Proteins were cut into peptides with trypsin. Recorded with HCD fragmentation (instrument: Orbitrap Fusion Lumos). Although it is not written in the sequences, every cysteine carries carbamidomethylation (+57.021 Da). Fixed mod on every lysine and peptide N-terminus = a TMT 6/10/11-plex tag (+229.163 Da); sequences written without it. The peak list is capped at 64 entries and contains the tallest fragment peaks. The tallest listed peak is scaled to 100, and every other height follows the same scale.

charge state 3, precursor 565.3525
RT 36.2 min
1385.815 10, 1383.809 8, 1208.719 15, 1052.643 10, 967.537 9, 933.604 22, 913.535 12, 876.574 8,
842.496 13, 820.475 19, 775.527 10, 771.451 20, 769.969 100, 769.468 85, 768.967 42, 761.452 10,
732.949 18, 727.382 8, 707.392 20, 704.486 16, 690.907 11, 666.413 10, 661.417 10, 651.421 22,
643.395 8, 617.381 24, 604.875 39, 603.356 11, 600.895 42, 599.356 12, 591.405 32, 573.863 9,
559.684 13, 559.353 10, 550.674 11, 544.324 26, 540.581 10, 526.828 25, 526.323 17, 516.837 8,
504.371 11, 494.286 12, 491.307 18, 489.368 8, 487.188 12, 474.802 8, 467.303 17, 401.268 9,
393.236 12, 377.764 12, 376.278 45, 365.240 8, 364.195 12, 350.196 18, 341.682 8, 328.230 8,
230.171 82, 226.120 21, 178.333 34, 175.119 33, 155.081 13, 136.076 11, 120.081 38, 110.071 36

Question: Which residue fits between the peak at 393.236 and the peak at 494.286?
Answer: For a gap of 101.050, the match is threonine (T), with residue mass 101.048.

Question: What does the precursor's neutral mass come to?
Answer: 1693.036 Da [(m/z − 1.00728) × 3].

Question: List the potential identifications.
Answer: {"YTPKEQLK": "98%"}

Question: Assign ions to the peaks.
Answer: Imm-Y at 136.076 | whole tag at 230.171 | a1 at 365.240 | y1 at 376.278 | b1 at 393.236 | b4^2 at 474.802 | y2 at 489.368 | b2 at 494.286 | p-H2O^3 at 559.353 | p-NH3^3 at 559.684 | y6^2 at 600.895 | b6^2 at 603.356 | y7^2 at 651.421